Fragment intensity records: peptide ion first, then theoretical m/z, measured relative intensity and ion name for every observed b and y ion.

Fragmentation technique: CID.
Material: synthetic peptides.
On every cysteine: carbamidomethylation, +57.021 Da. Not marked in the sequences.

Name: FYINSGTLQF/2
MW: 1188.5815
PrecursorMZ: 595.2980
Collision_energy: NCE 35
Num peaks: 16
294.145 17 y2
311.139 40 b2
407.229 14 y3
424.223 53 b3
508.277 2 y4
538.266 63 b4
565.298 41 y5
625.298 22 b5
652.330 55 y6
682.320 4 b6
766.373 100 y7
783.367 25 b7
879.457 15 y8
896.451 44 b8
1024.510 93 b9
1042.520 6 y9

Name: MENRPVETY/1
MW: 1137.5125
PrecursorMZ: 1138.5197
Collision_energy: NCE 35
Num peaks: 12
375.133 1 b3
412.171 1 y3
511.240 1 y4
531.234 16 b4
608.293 8 y5
628.287 1 b5
727.356 3 b6
764.394 4 y6
856.398 36 b7
878.437 100 y7
957.446 9 b8
1007.479 1 y8

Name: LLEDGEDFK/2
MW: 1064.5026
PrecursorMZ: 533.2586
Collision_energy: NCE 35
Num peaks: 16
227.175 27 b2
269.629 1 y4^2+
294.181 11 y2
356.218 5 b3
409.208 2 y3
420.175 1 y7^2+
471.245 4 b4
476.717 2 y8^2+
538.251 1 y4
595.272 7 y5
657.309 1 b6
710.299 20 y6
772.336 12 b7
839.342 100 y7
919.404 1 b8
952.426 6 y8

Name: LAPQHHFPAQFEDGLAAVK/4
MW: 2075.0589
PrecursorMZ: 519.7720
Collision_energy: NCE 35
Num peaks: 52
147.113 1 y1
159.113 1 y3^2+
185.128 3 b2
194.631 2 y4^2+
246.181 3 y2
251.173 2 y5^2+
274.153 1 b5^2+
279.684 2 y6^2+
282.181 1 b3
310.164 1 b8^3+
317.218 8 y3
337.198 9 y7^2+
376.530 15 b10^3+
388.255 31 y4
401.719 3 y8^2+
416.217 5 b7^2+
425.552 12 b11^3+
464.743 1 b8^2+
468.567 100 b12^3+
475.253 10 y9^2+
500.262 10 b9^2+
501.340 24 y5
506.909 38 b13^3+
525.916 2 b14^3+
539.282 1 y10^2+
547.299 1 b5
556.283 1 y15^3+
558.361 23 y6
564.291 52 b10^2+
574.801 3 y11^2+
587.290 8 b16^3+
598.969 1 y16^3+
610.969 10 b17^3+
623.327 2 y12^2+
631.320 5 y17^3+
637.825 26 b11^2+
643.992 9 b18^3+
673.388 65 y7
684.358 1 b6
696.862 1 y13^2+
702.346 21 b12^2+
759.860 7 b13^2+
765.391 1 y14^2+
788.371 13 b14^2+
802.430 5 y8
831.426 1 b7
833.920 1 y15^2+
844.913 5 b15^2+
880.431 1 b16^2+
915.950 4 b17^2+
949.499 3 y9
999.516 1 b9

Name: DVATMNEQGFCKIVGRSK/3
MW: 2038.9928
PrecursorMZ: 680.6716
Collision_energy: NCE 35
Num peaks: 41
215.103 5 b2
224.137 1 y4^2+
234.145 1 y2
273.672 1 y5^2+
286.140 3 b3
330.214 1 y6^2+
387.187 3 b4
390.246 1 y3
394.261 1 y7^2+
447.267 3 y4
474.276 2 y8^2+
518.228 1 b5
546.336 7 y5
547.811 2 y9^2+
576.321 4 y10^2+
632.271 4 b6
640.351 5 y11^2+
659.420 10 y6
691.297 1 b12^2+
704.872 6 y12^2+
747.839 1 b13^2+
761.313 2 b7
761.893 32 y13^2+
787.515 1 y7
797.374 2 b14^2+
825.884 2 b15^2+
827.414 37 y14^2+
877.937 56 y15^2+
889.372 2 b8
903.935 1 b16^2+
913.456 100 y16^2+
946.393 1 b9
947.451 4 b17^2+
947.545 4 y8
962.990 1 y17^2+
1093.462 1 b10
1094.614 1 y9
1151.635 1 y10
1253.493 1 b11
1279.694 1 y11
1381.588 1 b12

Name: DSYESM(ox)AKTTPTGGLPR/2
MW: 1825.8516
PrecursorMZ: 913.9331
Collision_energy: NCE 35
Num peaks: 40
272.172 6 y2
366.130 2 b3
385.256 2 y3
442.277 3 y4
450.251 1 y9^2+
495.172 5 b4
499.299 8 y5
514.298 2 y10^2+
515.213 2 b9^2+
549.817 2 y11^2+
582.204 4 b5
600.346 5 y6
614.264 2 b11^2+
623.335 6 y12^2+
666.851 39 y13^2+
693.298 2 b13^2+
697.399 100 y7
721.809 1 b14^2+
729.240 4 b6
731.372 12 y14^2+
798.447 62 y8
800.277 18 b7
812.904 16 y15^2+
856.420 98 y16^2+
899.495 88 y9
928.372 3 b8
1027.589 45 y10
1029.419 21 b9
1098.627 35 y11
1130.467 14 b10
1227.520 1 b11
1245.662 6 y12
1328.568 1 b12
1332.694 7 y13
1385.589 1 b13
1442.610 1 b14
1461.737 1 y14
1555.694 4 b15
1624.800 1 y15
1652.747 1 b16

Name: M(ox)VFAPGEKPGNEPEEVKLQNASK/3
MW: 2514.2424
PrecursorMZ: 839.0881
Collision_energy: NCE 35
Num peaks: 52
247.111 1 b2
274.145 1 y5^2+
305.182 1 y3
394.180 11 b3
419.225 1 y4
444.269 1 y8^2+
465.217 5 b4
487.244 1 b9^2+
547.283 1 y5
562.269 1 b5
573.312 2 y10^2+
619.291 1 b6
621.838 9 y11^2+
637.298 1 b12^2+
660.367 5 y6
686.359 1 y12^2+
743.381 1 y13^2+
748.333 2 b7
750.345 2 b14^2+
771.892 1 y14^2+
788.462 4 y7
820.418 12 y15^2+
864.401 1 b16^2+
876.428 1 b8
884.465 5 y16^2+
887.531 3 y8
928.448 1 b17^2+
948.987 1 y17^2+
973.481 1 b9
977.497 6 y18^2+
984.990 1 b18^2+
1016.573 4 y9
1026.024 100 y19^2+
1030.503 1 b10
1049.020 1 b19^2+
1061.542 30 y20^2+
1135.077 41 y21^2+
1141.560 1 b21^2+
1144.546 1 b11
1145.616 2 y10
1184.611 1 y22^2+
1185.076 1 b22^2+
1242.669 3 y11
1273.588 3 b12
1370.641 1 b13
1371.711 1 y12
1485.754 1 y13
1499.683 1 b14
1628.726 1 b15
1639.829 1 y15
1727.795 1 b16
1896.966 1 y17

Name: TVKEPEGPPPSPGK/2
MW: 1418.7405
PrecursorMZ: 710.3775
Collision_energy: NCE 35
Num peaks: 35
201.123 1 b2
204.134 1 y2
301.187 10 y3
329.218 4 b3
340.192 1 y7^2+
371.193 1 b7^2+
388.219 1 y4
419.719 1 b8^2+
433.224 1 y9^2+
458.261 41 b4
468.245 1 b9^2+
481.751 4 y10^2+
485.272 3 y5
516.772 1 b10^2+
546.272 1 y11^2+
555.314 1 b5
560.288 1 b11^2+
582.325 4 y6
610.320 75 y12^2+
659.854 3 y13^2+
679.377 11 y7
684.356 8 b6
736.399 16 y8
741.378 3 b7
838.430 1 b8
865.441 2 y9
935.483 1 b9
962.494 100 y10
1032.536 1 b10
1091.537 27 y11
1119.568 13 b11
1216.621 1 b12
1219.632 7 y12
1273.642 2 b13
1318.700 1 y13

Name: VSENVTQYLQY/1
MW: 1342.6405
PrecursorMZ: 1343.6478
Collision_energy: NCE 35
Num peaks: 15
423.224 1 y3
430.193 2 b4
529.262 4 b5
586.287 2 y4
630.309 2 b6
714.346 8 y5
758.368 21 b7
815.393 12 y6
914.462 2 y7
921.431 44 b8
1028.505 5 y8
1034.515 72 b9
1157.547 3 y9
1162.574 100 b10
1244.579 1 y10

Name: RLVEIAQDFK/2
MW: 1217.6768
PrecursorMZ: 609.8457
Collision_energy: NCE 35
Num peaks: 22
270.192 1 b2
294.181 42 y2
306.197 1 b5^2+
341.716 2 b6^2+
369.261 2 b3
405.745 1 b7^2+
409.208 5 y3
425.719 1 y7^2+
463.259 1 b8^2+
475.253 1 y8^2+
498.303 16 b4
531.795 1 y9^2+
537.267 2 y4
611.388 1 b5
682.425 9 b6
721.388 6 y6
810.483 10 b7
850.430 2 y7
925.510 100 b8
949.499 1 y8
1062.583 2 y9
1072.579 14 b9

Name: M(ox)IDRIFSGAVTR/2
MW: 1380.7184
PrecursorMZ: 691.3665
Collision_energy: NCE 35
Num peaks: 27
261.127 2 b2
276.167 2 y2
369.201 2 y7^2+
375.235 3 y3
376.154 2 b3
440.223 2 b7^2+
446.272 4 y4
468.734 4 b8^2+
503.294 7 y5
503.793 100 y9^2+
504.253 100 b9^2+
532.255 4 b4
561.307 7 y10^2+
590.326 11 y6
604.311 5 b11^2+
617.849 10 y11^2+
737.394 16 y7
792.407 5 b6
850.478 15 y8
879.439 7 b7
936.461 3 b8
1006.579 3 y9
1007.498 8 b9
1106.566 8 b10
1121.606 2 y10
1207.614 15 b11
1234.690 5 y11

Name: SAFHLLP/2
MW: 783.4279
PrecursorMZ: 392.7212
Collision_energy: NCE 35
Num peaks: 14
116.071 16 y1
159.076 2 b2
222.106 1 b4^2+
229.155 1 y2
306.145 1 b3
335.190 11 b6^2+
342.239 1 y3
349.205 1 y6^2+
443.204 1 b4
479.298 1 y4
556.288 1 b5
626.366 6 y5
669.372 100 b6
697.403 1 y6

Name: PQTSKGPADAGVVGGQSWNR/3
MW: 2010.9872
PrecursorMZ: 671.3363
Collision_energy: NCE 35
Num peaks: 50
226.119 5 b2
238.124 1 y3^2+
289.162 4 y2
300.161 1 b6^2+
327.166 5 b3
345.670 1 y5^2+
374.180 1 y6^2+
384.206 3 b8^2+
402.691 1 y7^2+
414.198 14 b4
441.719 10 b9^2+
452.225 18 y8^2+
475.241 14 y3
477.238 4 b10^2+
501.759 3 y9^2+
505.749 9 b11^2+
530.270 2 y10^2+
542.293 10 b5
555.283 54 b12^2+
562.273 16 y4
565.789 4 y11^2+
599.315 6 b6
604.817 55 b13^2+
623.302 2 y12^2+
633.328 18 b14^2+
690.332 6 y5
696.367 5 b7
725.868 12 b16^2+
735.858 2 y15^2+
747.353 33 y6
767.405 5 b8
769.384 12 b17^2+
804.375 100 y7
843.421 3 y17^2+
882.432 8 b9
893.945 22 y18^2+
903.443 47 y8
953.469 3 b10
957.974 3 y19^2+
1002.512 2 y9
1010.490 5 b11
1059.533 5 y10
1109.559 14 b12
1130.570 3 y11
1208.627 2 b13
1245.597 1 y12
1265.648 1 b14
1322.670 1 b15
1413.687 1 y14
1470.708 1 y15

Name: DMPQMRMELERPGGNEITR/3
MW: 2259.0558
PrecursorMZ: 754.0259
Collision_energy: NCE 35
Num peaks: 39
247.075 1 b2
276.167 1 y2
344.127 1 b3
345.182 1 y6^2+
389.251 17 y3
422.220 11 y8^2+
472.186 1 b4
500.270 44 y9^2+
510.209 1 b8^2+
518.293 3 y4
564.791 6 y10^2+
566.751 1 b9^2+
603.227 1 b5
621.333 100 y11^2+
632.336 3 y5
685.855 8 y12^2+
689.358 6 y6
709.323 19 b11^2+
746.379 4 y7
757.849 1 b12^2+
759.328 1 b6
786.360 2 b13^2+
814.871 5 b14^2+
829.426 2 y14^2+
843.432 83 y8
871.892 3 b15^2+
890.368 2 b7
936.414 62 b16^2+
958.975 2 y16^2+
992.956 19 b17^2+
999.533 54 y9
1007.501 5 y17^2+
1019.411 23 b8
1043.479 27 b18^2+
1128.576 1 y10
1132.495 3 b9
1241.660 1 y11
1261.537 11 b10
1417.638 1 b11